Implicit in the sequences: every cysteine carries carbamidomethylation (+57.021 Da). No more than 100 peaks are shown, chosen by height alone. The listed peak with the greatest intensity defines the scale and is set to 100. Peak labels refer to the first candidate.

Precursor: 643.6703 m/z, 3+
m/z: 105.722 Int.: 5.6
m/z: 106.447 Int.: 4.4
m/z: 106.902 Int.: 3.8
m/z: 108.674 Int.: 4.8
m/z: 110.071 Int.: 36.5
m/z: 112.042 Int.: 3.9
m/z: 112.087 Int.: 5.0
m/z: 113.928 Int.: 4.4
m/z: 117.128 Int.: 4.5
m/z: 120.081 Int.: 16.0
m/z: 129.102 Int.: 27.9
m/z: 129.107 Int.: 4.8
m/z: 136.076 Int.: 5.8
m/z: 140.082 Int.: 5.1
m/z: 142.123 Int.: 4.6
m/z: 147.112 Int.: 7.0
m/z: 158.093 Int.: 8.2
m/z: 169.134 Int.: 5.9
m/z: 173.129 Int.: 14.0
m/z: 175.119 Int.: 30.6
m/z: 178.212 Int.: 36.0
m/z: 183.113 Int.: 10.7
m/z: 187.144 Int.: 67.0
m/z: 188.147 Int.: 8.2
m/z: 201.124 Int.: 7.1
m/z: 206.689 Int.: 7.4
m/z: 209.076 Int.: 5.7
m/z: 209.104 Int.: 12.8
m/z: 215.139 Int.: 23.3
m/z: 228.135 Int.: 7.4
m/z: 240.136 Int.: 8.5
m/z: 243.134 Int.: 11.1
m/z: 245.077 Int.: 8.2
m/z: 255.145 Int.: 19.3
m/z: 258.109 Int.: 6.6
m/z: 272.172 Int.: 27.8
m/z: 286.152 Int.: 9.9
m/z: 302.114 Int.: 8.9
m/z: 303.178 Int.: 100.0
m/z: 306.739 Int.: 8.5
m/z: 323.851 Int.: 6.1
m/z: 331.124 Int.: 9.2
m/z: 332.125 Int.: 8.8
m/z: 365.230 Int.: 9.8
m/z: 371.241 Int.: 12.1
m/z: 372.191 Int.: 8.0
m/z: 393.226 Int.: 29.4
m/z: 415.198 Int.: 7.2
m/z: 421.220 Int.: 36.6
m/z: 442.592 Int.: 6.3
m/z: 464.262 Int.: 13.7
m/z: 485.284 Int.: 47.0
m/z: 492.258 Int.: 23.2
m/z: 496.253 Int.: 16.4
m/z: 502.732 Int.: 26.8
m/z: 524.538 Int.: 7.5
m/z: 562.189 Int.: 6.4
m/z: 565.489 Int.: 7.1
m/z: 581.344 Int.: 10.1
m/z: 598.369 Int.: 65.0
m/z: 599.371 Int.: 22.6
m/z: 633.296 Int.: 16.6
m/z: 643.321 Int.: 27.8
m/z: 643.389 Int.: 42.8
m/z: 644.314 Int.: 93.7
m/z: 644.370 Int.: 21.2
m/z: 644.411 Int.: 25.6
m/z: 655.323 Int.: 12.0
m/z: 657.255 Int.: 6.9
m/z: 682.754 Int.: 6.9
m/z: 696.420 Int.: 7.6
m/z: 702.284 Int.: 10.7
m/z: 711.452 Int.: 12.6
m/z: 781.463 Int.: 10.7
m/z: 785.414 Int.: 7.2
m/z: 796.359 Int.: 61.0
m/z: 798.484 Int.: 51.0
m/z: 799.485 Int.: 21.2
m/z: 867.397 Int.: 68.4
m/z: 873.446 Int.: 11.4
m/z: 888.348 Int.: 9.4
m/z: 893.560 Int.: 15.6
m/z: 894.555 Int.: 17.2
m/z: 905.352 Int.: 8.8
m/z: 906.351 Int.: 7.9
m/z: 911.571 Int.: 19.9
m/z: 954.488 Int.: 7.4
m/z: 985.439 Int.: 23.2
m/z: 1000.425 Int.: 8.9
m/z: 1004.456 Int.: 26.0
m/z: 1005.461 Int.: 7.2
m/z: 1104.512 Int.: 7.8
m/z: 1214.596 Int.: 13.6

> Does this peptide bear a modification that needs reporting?
Yes, it carries oxidation on W4.

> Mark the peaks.
175.119 [y1], 272.172 [y2], 371.241 [y3], 485.284 [y4], 598.369 [y5], 711.452 [y6], 798.484 [y7], 911.571 [y8], 215.139 [b2], 905.352 [b7], 158.093 [y1-NH3], 255.145 [y2-NH3], 581.344 [y5-NH3], 781.463 [y7-NH3], 893.560 [y8-H2O], 1000.425 [b8-H2O], 187.144 [a2], 112.087 [imm R-NH3], 188.147 [a2 isotope], 599.371 [y5 isotope], 799.485 [y7 isotope], 894.555 [y8-H2O isotope], 906.351 [b7 isotope]

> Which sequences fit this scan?
TLEW(+15.99)DDELLSILNVPR - 0.99

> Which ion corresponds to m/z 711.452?
You are looking at y6 at m/z 711.452, which corresponds to the last 6 residues (ILNVPR), charge 1+.

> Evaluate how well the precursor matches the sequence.
Calculated m/z 643.6703 implies an error of 0.0 ppm.